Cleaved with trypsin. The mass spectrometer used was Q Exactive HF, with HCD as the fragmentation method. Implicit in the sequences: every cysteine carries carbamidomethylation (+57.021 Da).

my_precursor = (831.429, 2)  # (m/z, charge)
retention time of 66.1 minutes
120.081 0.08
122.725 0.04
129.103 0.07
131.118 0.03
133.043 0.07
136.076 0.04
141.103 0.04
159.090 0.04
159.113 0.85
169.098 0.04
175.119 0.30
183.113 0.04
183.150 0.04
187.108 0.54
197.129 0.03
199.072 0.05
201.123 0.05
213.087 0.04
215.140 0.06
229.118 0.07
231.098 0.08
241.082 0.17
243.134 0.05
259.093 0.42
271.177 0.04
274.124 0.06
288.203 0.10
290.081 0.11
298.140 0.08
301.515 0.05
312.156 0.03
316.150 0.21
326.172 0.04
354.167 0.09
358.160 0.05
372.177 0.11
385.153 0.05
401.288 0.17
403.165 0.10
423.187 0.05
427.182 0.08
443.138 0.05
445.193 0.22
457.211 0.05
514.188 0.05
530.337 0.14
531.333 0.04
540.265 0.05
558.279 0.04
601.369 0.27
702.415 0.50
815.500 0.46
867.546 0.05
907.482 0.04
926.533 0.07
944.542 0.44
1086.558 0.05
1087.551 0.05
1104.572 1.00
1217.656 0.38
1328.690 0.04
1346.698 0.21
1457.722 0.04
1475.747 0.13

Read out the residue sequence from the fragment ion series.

Converting the precursor at m/z 831.429 (2+) to neutral mass gives 1660.843 Da.

In the y series, reading runs from the C-terminus and begins at water plus a proton (19.018):
y1 175.119: +156.101 = R
y2 288.203: +113.084 = L/I
y3 401.288: +113.085 = L/I
y5 601.369: +200.081 = a gap, perhaps A + E
y6 702.415: +101.046 = T
y7 815.500: +113.085 = L/I
y8 944.542: +129.042 = E
y9 1104.572: +160.030 = C(+57.02)
y10 1217.656: +113.084 = L/I
y11 1346.698: +129.042 = E
y12 1475.747: +129.049 = E
How far from the last y ion to MH+? 186.10 = a gap, perhaps S + V

b-ion series, N-terminus onward, starting at 1.007 (a proton):
b2 187.108: +186.101 = a gap, perhaps S + V
b3 316.150: +129.042 = E
b4 445.193: +129.043 = E
b5 558.279: +113.086 = L/I

These singly charged ions give only part of the sequence: <186.101>EELCELT<200.081>LLR. Mass does not tell L from I, so L stands for either.

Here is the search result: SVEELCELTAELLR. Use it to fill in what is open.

186.101: SV, 186.100 by calculation
200.081: AE, 200.080 by calculation
Its calculated mass is 1660.834 Da, and the precursor gives 1660.843.

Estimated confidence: confident, 99%
Peak annotations: 1104.57 is y9+ | 159.11 is a2+ | 187.11 is b2+ | 702.42 is y6+ | 815.50 is y7+ | 944.54 is y8+ | 259.09 is internal EE | 1217.66 is y10+ | 175.12 is y1+ | 601.37 is y5+ | 445.19 is b4+ | 316.15 is b3+ | 1346.70 is y11+ | 401.29 is y3+ | 241.08 is internal EE-H2O | 1475.75 is y12+ | 372.18 is internal EEL | 290.08 is internal CE | 403.17 is internal ELC | 288.20 is y2+ | 354.17 is internal EEL-H2O | 231.10 is internal EE-CO | 427.18 is b4-H2O+ | 298.14 is b3-H2O+ | 133.04 is immonium C(cam) | 229.12 is internal VE | 926.53 is y8-H2O+ | 274.12 is internal LC | 215.14 is internal LT | 1087.55 is y9-NH3+ | 201.12 is internal VE-CO | 540.27 is b5-H2O+ | 1086.56 is y9-H2O+ | 385.15 is internal ELC-H2O | 243.13 is internal EL | 358.16 is internal VEE | 169.10 is b2-H2O+ | 1328.69 is y11-H2O+ | 558.28 is b5+ | 271.18 is y2-NH3+ | 1457.72 is y12-H2O+ | 197.13 is internal LT-H2O